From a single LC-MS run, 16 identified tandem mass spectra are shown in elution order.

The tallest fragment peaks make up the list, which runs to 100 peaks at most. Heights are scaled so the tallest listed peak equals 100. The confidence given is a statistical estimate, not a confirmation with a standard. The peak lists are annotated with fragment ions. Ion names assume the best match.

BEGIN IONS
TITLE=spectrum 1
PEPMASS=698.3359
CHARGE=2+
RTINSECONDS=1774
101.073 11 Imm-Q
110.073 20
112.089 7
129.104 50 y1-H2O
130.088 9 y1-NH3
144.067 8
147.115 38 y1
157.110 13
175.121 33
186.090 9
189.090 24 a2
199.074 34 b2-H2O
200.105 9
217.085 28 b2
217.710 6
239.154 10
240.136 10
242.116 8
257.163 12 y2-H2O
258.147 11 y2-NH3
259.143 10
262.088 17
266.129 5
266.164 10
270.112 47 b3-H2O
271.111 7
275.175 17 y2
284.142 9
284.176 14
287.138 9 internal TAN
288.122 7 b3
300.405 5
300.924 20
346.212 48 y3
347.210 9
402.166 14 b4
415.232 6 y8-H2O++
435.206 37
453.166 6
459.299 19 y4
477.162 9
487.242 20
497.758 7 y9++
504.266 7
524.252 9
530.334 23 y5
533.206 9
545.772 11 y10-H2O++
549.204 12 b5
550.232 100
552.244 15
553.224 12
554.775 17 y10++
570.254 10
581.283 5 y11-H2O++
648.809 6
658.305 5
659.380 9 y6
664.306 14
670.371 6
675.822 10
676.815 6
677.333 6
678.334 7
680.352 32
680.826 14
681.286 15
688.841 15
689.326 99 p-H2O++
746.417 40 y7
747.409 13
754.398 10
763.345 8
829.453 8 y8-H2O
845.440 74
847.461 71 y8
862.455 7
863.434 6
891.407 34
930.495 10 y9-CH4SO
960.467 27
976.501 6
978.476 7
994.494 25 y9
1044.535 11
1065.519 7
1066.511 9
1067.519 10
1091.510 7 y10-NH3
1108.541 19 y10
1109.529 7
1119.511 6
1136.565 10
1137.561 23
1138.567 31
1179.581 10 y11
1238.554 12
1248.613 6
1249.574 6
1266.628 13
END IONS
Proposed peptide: DTANM(ox)TSEALAQK, 99%

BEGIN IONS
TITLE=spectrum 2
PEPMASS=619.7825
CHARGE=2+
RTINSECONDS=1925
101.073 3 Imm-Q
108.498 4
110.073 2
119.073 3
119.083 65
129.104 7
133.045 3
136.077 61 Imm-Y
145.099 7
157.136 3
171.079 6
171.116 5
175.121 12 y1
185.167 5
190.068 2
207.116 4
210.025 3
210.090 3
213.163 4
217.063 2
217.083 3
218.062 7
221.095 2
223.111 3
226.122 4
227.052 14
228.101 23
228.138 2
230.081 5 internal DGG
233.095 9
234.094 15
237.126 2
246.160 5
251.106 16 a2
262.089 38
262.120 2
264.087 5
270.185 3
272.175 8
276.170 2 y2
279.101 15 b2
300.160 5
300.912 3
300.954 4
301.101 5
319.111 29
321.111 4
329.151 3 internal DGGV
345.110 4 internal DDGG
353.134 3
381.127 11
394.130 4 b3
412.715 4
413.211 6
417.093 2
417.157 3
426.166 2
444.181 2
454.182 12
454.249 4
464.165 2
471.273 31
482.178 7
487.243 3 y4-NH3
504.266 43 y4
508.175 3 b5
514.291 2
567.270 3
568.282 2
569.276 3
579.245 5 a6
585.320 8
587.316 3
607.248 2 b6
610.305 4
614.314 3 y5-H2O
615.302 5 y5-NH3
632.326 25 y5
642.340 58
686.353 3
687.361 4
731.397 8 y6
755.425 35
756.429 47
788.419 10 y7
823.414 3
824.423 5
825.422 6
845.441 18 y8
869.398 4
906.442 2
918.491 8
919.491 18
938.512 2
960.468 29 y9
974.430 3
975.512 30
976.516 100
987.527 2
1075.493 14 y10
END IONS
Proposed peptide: YDDGGVQPMTR, 99%

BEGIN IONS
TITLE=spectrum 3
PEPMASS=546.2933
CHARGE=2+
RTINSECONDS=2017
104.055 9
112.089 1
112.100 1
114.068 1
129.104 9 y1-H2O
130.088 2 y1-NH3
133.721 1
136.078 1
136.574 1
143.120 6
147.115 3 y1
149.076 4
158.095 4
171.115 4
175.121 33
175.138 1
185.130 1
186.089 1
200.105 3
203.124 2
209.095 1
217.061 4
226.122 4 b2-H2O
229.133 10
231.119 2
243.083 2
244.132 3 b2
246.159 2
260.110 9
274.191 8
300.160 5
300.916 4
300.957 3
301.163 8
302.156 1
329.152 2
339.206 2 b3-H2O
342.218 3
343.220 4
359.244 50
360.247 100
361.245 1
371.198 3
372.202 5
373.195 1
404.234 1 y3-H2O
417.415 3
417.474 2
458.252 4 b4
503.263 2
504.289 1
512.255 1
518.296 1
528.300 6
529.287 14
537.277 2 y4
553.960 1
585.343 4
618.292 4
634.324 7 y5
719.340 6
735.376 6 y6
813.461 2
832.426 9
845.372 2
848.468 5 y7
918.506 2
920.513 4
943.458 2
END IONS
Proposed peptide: DKLTPDQFK, 90%

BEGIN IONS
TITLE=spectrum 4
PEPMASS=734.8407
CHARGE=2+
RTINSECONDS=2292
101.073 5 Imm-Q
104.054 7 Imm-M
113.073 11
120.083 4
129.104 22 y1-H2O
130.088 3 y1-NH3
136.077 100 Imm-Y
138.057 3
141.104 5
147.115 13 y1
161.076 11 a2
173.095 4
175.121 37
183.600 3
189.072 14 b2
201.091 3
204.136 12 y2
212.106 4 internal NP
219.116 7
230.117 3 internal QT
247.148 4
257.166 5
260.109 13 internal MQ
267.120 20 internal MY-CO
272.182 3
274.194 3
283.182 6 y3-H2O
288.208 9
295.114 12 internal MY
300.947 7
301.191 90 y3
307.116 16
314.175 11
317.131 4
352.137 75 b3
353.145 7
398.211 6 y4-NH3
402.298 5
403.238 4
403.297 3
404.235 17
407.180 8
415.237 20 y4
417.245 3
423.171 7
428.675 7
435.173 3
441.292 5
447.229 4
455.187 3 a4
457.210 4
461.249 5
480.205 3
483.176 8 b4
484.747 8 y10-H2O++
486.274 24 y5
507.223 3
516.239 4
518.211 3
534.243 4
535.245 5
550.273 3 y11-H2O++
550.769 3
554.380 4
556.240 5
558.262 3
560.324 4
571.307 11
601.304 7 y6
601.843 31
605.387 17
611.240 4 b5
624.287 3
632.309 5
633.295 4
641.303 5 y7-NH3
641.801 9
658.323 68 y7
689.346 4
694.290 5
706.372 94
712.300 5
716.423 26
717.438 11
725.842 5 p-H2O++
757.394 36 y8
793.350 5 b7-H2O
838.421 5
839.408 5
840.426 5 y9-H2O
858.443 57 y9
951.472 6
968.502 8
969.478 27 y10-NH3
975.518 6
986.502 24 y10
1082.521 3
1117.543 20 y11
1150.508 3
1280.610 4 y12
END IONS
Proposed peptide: GMYMQTVGDANPGK, 99%

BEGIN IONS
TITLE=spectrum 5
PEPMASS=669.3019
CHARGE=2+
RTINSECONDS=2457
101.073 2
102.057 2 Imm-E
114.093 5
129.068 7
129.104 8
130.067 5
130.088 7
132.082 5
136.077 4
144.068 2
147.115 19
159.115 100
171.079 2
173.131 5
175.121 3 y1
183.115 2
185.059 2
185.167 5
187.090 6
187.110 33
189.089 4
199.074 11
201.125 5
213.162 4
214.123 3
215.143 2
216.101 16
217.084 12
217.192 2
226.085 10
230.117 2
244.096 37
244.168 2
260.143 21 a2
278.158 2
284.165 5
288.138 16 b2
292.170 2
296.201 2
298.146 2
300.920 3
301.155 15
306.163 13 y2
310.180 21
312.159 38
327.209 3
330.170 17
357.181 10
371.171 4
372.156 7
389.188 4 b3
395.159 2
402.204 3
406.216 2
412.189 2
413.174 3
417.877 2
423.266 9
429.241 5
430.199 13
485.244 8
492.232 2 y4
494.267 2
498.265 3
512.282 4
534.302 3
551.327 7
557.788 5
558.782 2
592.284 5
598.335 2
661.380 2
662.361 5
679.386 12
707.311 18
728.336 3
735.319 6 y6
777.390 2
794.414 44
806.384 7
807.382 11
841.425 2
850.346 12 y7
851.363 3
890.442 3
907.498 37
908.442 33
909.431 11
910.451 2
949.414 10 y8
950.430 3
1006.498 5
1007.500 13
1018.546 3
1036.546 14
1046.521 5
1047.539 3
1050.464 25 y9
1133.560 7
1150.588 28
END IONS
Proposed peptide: TWTVDNEADMR, 90%

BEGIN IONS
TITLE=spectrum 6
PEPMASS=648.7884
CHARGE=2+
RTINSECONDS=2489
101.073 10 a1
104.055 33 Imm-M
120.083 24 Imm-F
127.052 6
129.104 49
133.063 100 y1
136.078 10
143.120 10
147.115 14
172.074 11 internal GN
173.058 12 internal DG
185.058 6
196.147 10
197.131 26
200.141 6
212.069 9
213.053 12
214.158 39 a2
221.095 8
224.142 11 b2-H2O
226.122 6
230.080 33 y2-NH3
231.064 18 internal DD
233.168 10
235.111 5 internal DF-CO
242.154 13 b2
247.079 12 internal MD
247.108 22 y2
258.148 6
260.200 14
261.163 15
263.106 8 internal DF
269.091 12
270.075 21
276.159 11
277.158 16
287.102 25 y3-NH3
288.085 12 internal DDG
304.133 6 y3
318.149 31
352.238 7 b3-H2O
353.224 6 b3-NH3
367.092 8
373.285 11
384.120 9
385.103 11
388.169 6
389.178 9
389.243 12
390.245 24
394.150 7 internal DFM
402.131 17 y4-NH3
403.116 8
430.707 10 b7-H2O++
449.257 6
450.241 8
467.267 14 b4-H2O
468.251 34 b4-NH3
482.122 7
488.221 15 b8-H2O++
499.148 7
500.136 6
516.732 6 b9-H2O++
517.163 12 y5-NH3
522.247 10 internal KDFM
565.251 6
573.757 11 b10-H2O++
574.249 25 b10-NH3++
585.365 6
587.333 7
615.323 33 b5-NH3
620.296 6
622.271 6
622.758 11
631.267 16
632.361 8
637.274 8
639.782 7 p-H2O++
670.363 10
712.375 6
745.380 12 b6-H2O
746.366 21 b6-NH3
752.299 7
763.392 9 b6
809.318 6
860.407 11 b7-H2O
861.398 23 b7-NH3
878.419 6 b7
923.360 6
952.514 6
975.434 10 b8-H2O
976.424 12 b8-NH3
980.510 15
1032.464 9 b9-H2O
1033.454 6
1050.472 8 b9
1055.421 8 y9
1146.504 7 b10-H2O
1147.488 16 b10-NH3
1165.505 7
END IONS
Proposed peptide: QLKDFMDDGNN, 99%

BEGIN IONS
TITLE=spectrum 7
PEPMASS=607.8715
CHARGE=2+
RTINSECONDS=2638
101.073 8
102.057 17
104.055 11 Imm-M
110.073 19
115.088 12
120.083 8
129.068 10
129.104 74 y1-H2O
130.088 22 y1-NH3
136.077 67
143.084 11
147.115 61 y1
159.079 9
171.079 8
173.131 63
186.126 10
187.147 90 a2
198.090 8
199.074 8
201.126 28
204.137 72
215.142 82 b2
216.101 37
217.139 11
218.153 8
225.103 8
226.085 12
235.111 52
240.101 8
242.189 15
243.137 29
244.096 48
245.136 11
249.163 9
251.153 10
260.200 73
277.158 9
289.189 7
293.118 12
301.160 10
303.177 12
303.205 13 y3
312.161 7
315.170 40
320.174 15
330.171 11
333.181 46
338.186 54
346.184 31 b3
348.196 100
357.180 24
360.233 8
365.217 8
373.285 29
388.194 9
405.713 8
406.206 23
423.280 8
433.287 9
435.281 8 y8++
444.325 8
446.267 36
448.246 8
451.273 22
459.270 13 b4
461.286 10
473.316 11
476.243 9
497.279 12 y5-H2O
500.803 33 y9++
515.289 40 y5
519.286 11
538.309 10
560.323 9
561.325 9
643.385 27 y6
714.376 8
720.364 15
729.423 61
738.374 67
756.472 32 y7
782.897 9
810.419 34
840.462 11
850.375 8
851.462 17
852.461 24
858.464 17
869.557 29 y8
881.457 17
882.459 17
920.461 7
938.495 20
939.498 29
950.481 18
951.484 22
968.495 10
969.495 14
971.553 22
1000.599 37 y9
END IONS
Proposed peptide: TLMLIKPDGVK, 99%
Likely also present: LSHISTGGGASLEYLEGK/3 at m/z 606.99, with b2 201.126, y2 204.137, y3 333.181, b3 338.186, y4 446.267, b4 451.273, b5 538.309, y6 738.374, b9 810.419, y7 851.462, b10 881.457, y8 938.495, b11 968.495

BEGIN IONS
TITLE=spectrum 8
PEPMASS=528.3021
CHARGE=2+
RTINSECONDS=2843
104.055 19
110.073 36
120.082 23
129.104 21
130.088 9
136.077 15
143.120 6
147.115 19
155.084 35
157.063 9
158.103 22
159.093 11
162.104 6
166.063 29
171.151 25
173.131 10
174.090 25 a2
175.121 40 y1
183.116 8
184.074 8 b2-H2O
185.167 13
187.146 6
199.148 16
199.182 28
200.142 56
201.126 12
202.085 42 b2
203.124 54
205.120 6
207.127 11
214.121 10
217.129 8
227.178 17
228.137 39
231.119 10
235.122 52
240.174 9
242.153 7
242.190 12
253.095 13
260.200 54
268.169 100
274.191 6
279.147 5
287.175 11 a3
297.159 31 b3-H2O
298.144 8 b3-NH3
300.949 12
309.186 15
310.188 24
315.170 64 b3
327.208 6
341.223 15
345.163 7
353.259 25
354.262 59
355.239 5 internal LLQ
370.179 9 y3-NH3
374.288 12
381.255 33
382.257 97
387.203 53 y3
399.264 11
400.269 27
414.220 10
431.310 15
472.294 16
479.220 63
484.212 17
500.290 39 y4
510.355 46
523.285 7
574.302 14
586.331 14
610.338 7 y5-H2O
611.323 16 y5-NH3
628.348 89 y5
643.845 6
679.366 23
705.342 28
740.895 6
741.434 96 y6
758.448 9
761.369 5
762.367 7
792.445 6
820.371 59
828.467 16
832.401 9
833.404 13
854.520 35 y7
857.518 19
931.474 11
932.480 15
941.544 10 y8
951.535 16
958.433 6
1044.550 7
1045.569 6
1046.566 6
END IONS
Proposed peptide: NSLLQLPDR, 99%

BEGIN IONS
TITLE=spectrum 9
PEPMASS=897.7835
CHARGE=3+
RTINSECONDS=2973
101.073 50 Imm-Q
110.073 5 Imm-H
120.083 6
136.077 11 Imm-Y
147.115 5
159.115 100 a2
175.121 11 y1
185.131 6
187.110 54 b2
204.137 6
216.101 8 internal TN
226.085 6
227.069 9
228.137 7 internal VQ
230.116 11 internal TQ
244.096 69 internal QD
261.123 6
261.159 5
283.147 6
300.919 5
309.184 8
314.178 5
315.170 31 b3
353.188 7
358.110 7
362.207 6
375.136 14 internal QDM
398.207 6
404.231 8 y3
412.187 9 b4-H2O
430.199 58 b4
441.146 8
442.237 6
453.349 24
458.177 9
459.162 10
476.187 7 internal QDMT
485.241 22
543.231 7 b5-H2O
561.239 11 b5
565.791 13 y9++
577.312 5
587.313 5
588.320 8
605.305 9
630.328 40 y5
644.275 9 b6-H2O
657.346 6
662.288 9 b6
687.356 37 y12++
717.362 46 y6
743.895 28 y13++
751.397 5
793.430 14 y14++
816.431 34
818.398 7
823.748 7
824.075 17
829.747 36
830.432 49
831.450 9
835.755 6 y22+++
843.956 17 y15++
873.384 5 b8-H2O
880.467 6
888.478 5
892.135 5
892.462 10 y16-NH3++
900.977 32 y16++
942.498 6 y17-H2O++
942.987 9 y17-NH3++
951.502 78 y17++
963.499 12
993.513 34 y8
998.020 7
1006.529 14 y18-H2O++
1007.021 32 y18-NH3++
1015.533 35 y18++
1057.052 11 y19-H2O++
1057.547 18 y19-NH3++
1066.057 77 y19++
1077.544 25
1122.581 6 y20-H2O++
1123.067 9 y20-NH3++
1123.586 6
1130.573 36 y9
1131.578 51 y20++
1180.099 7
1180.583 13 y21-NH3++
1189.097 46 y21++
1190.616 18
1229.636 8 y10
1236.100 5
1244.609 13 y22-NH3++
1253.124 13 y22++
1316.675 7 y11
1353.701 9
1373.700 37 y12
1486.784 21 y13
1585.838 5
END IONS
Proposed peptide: SVQDMTQTNTVIGSVHYLSPEQTR, 99%
Likely also present: LAEGAYINFPNGSVTGGK/2 at m/z 897.97, with y1 147.115, b2 185.131, y2 204.137, y3 261.159, b3 314.178, y4 362.207, b5 442.237, b6 605.305, y9 816.431, y10 963.499, y11 1077.544, y13 1353.701

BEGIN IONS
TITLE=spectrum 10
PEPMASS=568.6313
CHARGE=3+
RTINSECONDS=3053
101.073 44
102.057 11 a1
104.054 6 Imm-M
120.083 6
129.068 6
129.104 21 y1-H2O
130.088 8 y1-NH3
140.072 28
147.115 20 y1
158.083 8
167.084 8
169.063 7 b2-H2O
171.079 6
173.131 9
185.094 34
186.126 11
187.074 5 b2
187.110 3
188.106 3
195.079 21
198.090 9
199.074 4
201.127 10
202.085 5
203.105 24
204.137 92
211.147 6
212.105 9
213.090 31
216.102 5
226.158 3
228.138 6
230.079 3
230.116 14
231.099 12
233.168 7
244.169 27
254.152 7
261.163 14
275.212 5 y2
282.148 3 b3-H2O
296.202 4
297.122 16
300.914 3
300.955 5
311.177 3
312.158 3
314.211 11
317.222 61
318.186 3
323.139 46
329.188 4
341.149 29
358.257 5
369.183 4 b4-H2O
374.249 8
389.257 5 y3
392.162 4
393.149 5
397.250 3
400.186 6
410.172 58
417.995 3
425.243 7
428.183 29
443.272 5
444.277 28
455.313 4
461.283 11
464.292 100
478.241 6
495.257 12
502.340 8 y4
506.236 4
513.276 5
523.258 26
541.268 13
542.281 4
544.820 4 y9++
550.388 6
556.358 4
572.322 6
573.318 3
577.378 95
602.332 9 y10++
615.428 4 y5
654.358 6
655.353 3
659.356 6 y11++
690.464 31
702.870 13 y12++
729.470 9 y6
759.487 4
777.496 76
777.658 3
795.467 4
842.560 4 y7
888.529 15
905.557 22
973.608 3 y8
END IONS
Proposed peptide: EGLSNDDMLNILNKK, 90%

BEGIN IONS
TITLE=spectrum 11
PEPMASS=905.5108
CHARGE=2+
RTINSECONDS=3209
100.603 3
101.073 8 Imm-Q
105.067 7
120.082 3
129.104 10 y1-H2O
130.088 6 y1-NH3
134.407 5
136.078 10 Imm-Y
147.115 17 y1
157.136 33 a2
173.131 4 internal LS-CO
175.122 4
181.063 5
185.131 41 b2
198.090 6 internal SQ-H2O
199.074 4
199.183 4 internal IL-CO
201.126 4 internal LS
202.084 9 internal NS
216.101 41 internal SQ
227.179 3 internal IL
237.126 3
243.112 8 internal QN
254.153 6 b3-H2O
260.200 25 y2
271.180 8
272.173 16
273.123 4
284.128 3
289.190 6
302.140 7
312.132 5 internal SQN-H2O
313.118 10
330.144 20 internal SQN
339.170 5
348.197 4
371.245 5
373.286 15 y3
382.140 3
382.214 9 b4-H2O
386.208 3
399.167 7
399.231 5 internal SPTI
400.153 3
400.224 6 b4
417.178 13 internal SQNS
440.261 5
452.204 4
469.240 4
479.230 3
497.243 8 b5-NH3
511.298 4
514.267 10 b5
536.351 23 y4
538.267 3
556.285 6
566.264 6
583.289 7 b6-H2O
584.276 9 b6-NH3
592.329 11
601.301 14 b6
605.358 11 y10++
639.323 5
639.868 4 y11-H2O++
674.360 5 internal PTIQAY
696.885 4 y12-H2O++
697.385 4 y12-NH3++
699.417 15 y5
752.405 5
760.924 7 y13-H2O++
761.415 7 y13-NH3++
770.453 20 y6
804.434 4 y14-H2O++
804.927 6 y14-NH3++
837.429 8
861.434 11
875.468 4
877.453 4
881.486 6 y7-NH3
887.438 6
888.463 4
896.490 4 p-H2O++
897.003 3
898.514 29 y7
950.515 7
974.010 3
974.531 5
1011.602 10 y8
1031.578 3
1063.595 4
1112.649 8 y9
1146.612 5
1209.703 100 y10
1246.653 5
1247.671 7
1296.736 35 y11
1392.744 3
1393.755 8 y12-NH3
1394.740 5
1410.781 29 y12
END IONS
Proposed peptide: ALSQNSPTIQAYYILK, 90%

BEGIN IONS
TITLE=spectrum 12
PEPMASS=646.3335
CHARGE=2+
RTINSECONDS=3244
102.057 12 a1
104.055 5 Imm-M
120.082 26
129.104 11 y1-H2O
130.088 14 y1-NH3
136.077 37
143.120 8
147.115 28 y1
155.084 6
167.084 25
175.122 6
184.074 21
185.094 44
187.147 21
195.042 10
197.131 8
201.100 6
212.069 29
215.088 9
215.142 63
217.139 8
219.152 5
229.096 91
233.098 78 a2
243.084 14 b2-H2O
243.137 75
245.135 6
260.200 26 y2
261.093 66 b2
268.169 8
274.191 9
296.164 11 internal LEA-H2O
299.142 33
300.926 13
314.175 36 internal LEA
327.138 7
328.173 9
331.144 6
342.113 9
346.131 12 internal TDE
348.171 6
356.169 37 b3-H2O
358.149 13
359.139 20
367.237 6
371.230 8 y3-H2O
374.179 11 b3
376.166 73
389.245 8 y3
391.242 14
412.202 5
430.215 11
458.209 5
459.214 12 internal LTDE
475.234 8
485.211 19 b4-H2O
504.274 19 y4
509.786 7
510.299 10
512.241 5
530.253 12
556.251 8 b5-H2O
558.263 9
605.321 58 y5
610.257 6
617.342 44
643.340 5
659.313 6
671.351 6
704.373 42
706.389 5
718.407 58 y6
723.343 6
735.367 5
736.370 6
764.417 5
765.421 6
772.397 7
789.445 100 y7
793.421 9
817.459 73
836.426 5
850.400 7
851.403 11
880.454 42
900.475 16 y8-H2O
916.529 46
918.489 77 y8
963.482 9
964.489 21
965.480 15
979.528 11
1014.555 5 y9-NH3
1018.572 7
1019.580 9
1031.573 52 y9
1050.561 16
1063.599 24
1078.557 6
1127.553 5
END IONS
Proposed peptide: EMLEALTDEIK, 99%
Likely also present: TLLEILNSDM(ox)K/2 at m/z 646.85, with b2 215.142, y5 610.257, y6 723.343, y7 836.426, y9 1078.557

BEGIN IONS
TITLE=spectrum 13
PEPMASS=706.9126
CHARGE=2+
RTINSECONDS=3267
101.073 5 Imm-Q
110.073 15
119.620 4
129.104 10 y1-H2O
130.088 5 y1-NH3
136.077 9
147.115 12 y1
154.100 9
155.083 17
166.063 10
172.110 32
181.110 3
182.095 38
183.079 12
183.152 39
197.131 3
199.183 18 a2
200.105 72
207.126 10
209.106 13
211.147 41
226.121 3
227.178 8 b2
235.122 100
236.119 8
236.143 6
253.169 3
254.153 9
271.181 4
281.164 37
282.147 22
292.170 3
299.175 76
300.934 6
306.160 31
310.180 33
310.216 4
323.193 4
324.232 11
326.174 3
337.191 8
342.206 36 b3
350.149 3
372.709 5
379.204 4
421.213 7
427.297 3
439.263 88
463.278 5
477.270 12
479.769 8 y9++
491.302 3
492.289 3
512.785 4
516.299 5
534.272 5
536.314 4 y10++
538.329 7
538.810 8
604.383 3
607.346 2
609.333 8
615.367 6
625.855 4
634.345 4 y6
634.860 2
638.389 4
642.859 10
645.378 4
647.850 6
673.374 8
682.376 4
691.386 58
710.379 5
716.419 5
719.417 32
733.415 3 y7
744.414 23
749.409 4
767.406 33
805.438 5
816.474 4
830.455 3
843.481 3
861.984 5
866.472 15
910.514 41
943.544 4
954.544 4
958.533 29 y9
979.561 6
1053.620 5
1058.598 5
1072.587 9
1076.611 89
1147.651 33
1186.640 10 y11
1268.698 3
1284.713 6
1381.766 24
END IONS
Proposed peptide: LIDLPQVSSLAEK, 90%

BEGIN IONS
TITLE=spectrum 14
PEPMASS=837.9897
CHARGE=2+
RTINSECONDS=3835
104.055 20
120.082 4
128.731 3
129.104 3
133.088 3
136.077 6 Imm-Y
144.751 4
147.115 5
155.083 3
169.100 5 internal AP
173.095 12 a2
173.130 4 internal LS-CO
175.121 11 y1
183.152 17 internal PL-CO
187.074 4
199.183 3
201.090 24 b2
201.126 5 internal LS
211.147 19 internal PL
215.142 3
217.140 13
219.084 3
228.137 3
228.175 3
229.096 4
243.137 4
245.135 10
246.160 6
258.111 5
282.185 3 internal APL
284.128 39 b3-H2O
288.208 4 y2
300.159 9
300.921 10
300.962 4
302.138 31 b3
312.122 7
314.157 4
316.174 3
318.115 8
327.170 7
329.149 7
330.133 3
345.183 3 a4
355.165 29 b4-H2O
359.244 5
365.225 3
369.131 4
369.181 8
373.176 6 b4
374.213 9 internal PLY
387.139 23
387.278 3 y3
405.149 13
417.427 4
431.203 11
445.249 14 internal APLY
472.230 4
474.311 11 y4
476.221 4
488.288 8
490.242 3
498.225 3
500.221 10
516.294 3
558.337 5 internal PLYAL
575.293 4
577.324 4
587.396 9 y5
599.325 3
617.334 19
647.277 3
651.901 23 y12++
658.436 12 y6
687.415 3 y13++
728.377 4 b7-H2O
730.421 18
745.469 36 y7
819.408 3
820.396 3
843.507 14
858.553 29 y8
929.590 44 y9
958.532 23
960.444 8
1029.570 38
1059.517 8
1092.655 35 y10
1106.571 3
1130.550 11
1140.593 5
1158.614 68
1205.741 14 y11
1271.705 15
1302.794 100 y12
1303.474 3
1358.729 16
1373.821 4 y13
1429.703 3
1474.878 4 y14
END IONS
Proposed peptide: AETAPLYALSAISVLR, 99%
Likely also present: MLADIAVTDFDTFSK/2 at m/z 837.42, with y1 147.115, b2 245.135, b3 316.174, b4 431.203, y8 960.444, y9 1059.517, y10 1130.550, y13 1429.703

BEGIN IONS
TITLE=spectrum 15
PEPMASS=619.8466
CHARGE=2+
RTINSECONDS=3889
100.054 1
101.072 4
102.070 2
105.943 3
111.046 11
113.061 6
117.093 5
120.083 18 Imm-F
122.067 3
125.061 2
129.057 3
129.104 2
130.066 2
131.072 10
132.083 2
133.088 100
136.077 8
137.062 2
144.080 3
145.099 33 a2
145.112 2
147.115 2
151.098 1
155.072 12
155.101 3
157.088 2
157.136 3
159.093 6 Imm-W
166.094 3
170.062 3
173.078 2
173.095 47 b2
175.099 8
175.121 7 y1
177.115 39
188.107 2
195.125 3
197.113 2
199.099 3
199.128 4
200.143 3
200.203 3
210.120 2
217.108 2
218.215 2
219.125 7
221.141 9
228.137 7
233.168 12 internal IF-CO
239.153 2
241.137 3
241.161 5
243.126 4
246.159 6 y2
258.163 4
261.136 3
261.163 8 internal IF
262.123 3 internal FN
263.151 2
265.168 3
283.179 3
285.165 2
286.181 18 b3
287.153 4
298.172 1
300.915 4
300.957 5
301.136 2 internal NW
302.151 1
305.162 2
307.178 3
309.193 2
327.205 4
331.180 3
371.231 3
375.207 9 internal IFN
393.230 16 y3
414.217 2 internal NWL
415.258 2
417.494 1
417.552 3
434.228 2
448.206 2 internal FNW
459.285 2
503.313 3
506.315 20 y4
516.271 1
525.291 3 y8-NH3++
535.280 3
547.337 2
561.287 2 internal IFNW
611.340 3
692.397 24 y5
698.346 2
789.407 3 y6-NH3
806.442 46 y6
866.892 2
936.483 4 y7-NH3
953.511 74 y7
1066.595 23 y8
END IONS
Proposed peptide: TAIFNWLFAR, 99%

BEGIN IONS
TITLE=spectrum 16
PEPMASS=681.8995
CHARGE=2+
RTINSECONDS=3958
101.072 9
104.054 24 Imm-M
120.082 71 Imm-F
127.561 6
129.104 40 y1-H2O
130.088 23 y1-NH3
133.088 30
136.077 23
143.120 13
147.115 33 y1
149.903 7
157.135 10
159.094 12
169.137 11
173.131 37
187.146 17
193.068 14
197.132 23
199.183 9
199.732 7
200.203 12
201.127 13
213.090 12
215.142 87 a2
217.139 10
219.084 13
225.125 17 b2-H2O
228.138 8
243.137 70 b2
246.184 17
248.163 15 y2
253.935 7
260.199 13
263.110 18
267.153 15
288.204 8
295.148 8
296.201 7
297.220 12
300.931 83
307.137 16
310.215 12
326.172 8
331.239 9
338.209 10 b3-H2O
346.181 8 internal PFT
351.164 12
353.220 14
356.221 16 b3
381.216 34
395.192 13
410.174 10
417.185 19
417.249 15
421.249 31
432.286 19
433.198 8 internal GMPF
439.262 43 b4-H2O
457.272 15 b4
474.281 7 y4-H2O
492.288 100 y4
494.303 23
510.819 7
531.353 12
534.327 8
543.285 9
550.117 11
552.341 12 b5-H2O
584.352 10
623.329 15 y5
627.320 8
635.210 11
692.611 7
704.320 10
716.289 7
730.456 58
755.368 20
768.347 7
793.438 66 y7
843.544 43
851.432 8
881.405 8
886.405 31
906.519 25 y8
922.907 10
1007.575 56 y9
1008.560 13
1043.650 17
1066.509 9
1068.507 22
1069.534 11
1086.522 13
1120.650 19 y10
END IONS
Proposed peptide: ELLTLLGMPFTK, 99%

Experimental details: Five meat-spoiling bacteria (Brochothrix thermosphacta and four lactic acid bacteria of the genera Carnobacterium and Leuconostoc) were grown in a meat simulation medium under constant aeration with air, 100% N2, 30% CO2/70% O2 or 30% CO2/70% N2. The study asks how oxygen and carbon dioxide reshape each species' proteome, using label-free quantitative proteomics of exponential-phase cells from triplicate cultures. Experimental condition: material: bacterial cells; medium: meat simulation medium; time: exponential growth phase. Cleavage enzyme: trypsin. Acquired on Q Exactive HF-X with HCD.